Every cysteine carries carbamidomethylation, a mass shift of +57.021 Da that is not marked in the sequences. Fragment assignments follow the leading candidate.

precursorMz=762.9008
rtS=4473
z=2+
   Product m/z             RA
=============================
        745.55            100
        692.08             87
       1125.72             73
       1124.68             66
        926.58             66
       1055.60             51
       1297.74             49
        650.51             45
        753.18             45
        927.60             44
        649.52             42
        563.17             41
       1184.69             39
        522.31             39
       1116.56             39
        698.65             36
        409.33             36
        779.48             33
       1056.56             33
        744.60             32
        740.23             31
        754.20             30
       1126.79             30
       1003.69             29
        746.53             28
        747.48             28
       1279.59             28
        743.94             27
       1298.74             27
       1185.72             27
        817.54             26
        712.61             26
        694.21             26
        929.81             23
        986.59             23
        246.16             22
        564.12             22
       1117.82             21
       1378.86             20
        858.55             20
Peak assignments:
  926.58 y7+
  1055.60 y8+
  1297.74 y10+
  650.51 y5+
  927.60 y7+ isotope
  649.52 y10++
  1184.69 y9+
  522.31 y4+
  1116.56 b9+
  409.33 y3+
  779.48 y6+
  1056.56 y8+ isotope
  1003.69 b8+
  1279.59 b10+
  1298.74 y10+ isotope
  1185.72 y9+ isotope
  986.59 b8-NH3+
  246.16 y2+
  1378.86 b11+
  858.55 b7-NH3+
Best hit: LNLEEFQ[Deamidated]QLYVK
Confidence in the match: 0.95
Precursor mass error: -0.1 ppm | Backbone bonds with an ion: 10 of 11 | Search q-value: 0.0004 | Protein match: Visinin-like protein 1 (Vsnl1, P62761) | Order not fixed by the main ion series: L1-N2

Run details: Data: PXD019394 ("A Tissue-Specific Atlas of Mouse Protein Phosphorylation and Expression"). The sample was obtained from Mus musculus. Experimental condition: run type: fraction series; material: brain; extract: whole proteome, in-gel tryptic digest; fraction: 11. Digestion protease: trypsin. Acquisition details: instrument LTQ Orbitrap, fragmentation CID. MS2 resolution: low (0.5 m/z tolerance).